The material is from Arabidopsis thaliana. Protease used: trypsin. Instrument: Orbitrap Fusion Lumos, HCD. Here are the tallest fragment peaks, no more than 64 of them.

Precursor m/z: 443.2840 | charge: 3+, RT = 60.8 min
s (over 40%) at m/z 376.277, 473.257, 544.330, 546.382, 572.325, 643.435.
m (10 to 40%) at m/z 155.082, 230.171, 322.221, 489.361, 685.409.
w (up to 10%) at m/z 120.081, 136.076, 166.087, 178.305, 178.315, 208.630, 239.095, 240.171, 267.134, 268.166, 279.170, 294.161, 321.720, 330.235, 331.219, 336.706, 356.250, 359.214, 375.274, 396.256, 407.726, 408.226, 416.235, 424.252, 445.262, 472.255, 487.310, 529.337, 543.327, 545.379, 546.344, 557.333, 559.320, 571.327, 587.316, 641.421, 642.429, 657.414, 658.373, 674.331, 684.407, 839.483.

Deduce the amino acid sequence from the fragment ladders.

Charge 3+ and m/z 443.2840 put the neutral mass of the precursor at 1326.830 Da.

Start at 19.018 (water plus a proton) and follow the y series from the C-terminus:
y1 376.277: +357.259 = K(+229.16)
y2 489.361: +113.084 = L/I
y3 546.382: +57.021 = G
y4 643.435: +97.053 = P
From the end of the y ladder to the whole peptide (MH+): 684.40 = unidentified residues

Here is the b series, read from the N-terminus and starting from a proton (1.007):
b1 359.214: +358.207 = E with the terminal +229.16
b2 416.235: +57.021 = G
b3 473.257: +57.022 = G
b4 572.325: +99.068 = V
b5 685.409: +113.084 = L/I
b7 839.483: +154.074 = a gap that fits G + P (order open)
From the final b ion to the whole peptide (MH+ minus water): 470.34 = a gap that fits K(+229.16) + L/I (order open)

The spectrum is assigned to [TMT6plex]-EGGVLPGIK[TMT6plex], calculated mass 1326.828 Da. The steps do not tell L from I, so the letters chosen there are not shown by the ladders.

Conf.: almost certain
Fragment ions:
ion	m/z
int. PG	155.082
cleaved tag	230.171
int. LPG	268.166
y4^2+	322.221
a1	331.219
b1	359.214
y1	376.277
b2	416.235
a3	445.262
b3	473.257
y2	489.361
a4	544.330
y3	546.382
b4	572.325
y4	643.435
a5	657.414
b5	685.409
b7	839.483